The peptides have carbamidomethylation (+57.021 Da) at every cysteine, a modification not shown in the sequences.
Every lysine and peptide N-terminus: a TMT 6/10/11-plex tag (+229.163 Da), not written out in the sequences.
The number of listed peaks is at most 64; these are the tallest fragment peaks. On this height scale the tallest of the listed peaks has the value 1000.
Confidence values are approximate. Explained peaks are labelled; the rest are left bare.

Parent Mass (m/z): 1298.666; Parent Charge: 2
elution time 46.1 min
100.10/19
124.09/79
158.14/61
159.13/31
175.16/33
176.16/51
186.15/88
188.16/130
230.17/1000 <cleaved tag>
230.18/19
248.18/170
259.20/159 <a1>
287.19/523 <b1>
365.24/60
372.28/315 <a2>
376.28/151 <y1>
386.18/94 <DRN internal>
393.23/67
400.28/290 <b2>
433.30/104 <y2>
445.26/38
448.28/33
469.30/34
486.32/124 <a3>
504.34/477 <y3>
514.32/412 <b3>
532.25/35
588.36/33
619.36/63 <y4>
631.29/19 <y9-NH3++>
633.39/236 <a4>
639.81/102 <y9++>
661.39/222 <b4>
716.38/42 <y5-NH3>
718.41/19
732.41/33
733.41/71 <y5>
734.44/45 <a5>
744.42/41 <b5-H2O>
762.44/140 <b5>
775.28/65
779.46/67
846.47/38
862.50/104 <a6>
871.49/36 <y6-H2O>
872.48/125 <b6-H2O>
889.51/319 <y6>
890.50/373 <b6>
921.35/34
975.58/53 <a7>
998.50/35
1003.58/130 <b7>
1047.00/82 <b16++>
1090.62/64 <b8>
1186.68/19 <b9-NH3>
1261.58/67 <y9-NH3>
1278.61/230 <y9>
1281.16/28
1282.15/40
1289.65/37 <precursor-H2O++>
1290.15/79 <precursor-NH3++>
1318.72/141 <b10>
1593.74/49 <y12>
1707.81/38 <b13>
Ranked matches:
* GINFTQLSIDNCDRNDAGK 99%
Modified residues: only the fixed ones
Theoretical neutral mass: 2595.3117 Da
Matched intensity: 83%
Bonds covered: 15 of 18
Protein: Titin (Ttn, A2ASS6)

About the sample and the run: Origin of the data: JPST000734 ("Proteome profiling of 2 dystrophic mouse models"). Source species: Mus musculus. Recorded for this sample: strain: C57BL/6 background; material: tibialis anterior muscle; health: mixed: healthy and Duchenne muscular dystrophy models; multiplexed genotypes: wild type, mdx, mdx52 (3 mice each); fraction: IEF fraction 43. The enzyme used for digestion was trypsin. Run on Q Exactive, fragmented with HCD.